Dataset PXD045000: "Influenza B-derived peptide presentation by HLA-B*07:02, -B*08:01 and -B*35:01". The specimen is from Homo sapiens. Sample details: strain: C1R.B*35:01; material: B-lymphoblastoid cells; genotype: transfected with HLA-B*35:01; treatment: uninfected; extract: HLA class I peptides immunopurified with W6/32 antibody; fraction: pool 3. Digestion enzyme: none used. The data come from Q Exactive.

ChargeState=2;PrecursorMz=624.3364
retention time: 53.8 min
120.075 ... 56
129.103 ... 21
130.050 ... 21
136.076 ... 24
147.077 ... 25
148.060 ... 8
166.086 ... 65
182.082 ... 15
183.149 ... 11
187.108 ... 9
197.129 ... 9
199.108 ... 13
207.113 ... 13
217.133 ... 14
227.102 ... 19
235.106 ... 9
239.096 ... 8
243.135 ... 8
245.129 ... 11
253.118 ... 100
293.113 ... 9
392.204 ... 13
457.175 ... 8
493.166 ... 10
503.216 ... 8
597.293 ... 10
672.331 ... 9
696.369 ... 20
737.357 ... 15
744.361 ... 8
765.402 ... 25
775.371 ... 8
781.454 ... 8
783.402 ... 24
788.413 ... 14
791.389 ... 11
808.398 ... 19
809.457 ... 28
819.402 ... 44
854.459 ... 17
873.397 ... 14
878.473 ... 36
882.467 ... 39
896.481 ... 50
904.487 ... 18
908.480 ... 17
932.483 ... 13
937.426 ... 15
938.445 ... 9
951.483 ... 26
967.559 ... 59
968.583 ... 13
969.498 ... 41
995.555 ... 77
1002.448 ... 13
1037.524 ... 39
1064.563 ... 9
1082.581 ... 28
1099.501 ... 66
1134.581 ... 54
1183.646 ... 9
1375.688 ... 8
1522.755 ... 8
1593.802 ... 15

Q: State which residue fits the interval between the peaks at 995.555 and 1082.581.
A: gap=87.026; residue=serine (S); residue mass=87.032

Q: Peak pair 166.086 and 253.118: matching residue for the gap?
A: The spacing of 87.032 matches serine (S), whose residue mass is 87.032.

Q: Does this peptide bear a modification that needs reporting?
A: Negative.

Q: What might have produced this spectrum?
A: LPEDRVVSVSF
Posterior probability: 99%

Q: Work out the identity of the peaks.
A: {"166.086": "y1", "253.118": "y2", "908.480": "y8", "1037.524": "y9", "1134.581": "y10", "809.457": "b7", "896.481": "b8", "995.555": "b9", "1082.581": "b10", "235.106": "y2-18", "878.473": "b8-18", "1064.563": "b10-18", "183.149": "a2", "781.454": "a7", "967.559": "a9", "696.369": "int PEDRVV"}

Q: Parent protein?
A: UDP-GalNAc:beta-1,3-N-acetylgalactosaminyltransferase 2 (B3GALNT2, Q8NCR0), residues 139 to 149.

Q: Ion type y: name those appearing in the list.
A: y1, y2, y8, y9 and y10.

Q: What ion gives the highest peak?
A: What appears at m/z 253.118 is y2, namely the last 2 residues (SF), charge 1+.